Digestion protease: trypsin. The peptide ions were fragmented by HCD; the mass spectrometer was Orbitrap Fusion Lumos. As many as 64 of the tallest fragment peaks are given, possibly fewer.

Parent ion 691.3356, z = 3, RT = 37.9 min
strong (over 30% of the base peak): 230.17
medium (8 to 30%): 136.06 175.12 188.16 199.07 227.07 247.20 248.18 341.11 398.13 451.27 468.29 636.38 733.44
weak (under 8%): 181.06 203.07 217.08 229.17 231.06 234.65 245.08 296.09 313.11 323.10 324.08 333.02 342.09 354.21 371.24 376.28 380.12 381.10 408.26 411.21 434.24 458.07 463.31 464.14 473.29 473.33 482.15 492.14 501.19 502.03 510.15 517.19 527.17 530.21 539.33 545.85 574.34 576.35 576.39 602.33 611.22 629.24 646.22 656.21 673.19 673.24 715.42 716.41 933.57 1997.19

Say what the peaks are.
mz,ion
230.17,whole tag
227.07,b2-H3PO4
733.44,y7
468.29,y4
451.27,y4-NH3
636.38,y6
398.13,b4-H3PO4
175.12,y1
341.11,b3-H3PO4
602.33,EDK(+229.16) internal
545.85,y8++
354.21,y3-NH3
539.33,y5
715.42,y11-H2O++
716.41,y7-NH3
527.17,b5-H3PO4
371.24,y3
234.65,y4++

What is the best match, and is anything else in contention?
(+42.01)-S(+79.97)DNGELEDK(+229.16)PPAPPVR
Confidence: 0.99

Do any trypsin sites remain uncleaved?
Missed sites: 0.

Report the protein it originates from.
Serine/threonine-protein kinase PAK 2 (PAK2, Q13177), residues 2 to 17.

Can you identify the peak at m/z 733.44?
The peak at m/z 733.44 is y7: the last 7 residues (PPAPPVR), charge 1+.

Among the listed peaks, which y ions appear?
y1, y3, y4, y5, y6, y7 and y8.